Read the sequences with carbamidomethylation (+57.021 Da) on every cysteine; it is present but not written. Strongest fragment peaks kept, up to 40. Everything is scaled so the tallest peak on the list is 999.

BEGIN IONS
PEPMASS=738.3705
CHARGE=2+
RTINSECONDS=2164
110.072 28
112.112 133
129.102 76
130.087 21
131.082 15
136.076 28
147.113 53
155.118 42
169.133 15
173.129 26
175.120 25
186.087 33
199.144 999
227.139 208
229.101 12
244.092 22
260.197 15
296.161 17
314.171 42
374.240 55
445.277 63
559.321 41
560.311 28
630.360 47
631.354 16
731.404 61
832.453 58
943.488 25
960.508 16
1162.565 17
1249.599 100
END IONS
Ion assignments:
ion	m/z
y1 +K	147.113
y2 +I	260.197
y3 +N	374.240
y4 +A	445.277
y5 +N	559.321
y6 +A	630.360
y7 +T	731.404
y8 +T	832.453
y9 +Q	960.508
y11 +SD	1162.565
y12 +S	1249.599
b2 +(+26.02)-SI	227.139
b3 +S	314.171
y1-H2O	129.102
y1-NH3	130.087
y9-NH3	943.488
b3-H2O	296.161
a2	199.144
int AN	186.087
int DQ	244.092
Proposed peptides: {"(+26.02)-SISSDQTTANANIK": "medium"}
Precursor neutral mass: 1474.726 Da

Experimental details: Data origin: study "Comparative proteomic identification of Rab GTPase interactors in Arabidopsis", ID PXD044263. Species: Arabidopsis thaliana. The sample: strain: Col-0; material: roots; treatment: naphthyl acetic acid; dose: 5 µM; time: 3 days after treatment (17 days growth); medium: 0.3x Murashige and Skoog, 1% sucrose, liquid; extract: anti-GFP co-immunoprecipitation of crosslinked microsomes. Digestion enzyme: trypsin. Spectra from Q Exactive.